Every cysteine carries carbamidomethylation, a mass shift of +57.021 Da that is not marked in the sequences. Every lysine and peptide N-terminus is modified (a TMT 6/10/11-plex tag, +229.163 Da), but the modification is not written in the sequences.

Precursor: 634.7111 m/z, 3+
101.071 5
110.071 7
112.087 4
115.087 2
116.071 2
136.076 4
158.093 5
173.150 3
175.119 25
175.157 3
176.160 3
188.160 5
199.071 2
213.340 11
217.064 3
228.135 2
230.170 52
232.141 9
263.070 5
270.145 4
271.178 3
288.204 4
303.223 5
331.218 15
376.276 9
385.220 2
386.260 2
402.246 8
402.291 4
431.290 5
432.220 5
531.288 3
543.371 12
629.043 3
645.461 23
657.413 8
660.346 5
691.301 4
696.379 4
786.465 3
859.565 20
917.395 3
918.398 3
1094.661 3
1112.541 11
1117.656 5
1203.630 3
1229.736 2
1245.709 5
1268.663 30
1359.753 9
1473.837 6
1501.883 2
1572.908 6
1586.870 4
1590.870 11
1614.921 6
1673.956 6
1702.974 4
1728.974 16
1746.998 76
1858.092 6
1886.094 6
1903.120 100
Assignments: y1 +R 175.119 | y2 +L 288.204 | y3 +N 402.246 | y4 +E 531.288 | y7 +TQK 1117.656 | y8 +Q 1245.709 | y9 +N 1359.753 | y11++ +VI 786.465 | b1 +T 331.218 | b3 +VI 543.371 | b4 +N 657.413 | b10 1614.921 | y1-NH3 158.093 | y2-NH3 271.178 | y3-NH3 385.220 | a1 303.223 | a2 402.291 | Imm-Q 101.071 | Imm-R-NH3 112.087 | whole tag 230.170
Proposed sequence: TVINQTQKENLR (prob. 99%)
PTMs: only the fixed ones | Molecular formula: C76[13C]8H146N22[15N]2O25 | Theoretical neutral mass: 1901.1100 Da | Intensity explained: 29% | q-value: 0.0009 | From protein: Large ribosomal subunit protein uL29 (RPL35, P42766) | Position in protein: 59-70 | Residues the ladder does not order: V2-I3, T6-K8

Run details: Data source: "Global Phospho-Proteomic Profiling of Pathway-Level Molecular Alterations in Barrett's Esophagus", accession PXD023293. Species: Homo sapiens. The proteins underwent trypsin digestion. Source instrument: Q Exactive HF-X. Note that fragments of known charge are reported as if singly charged.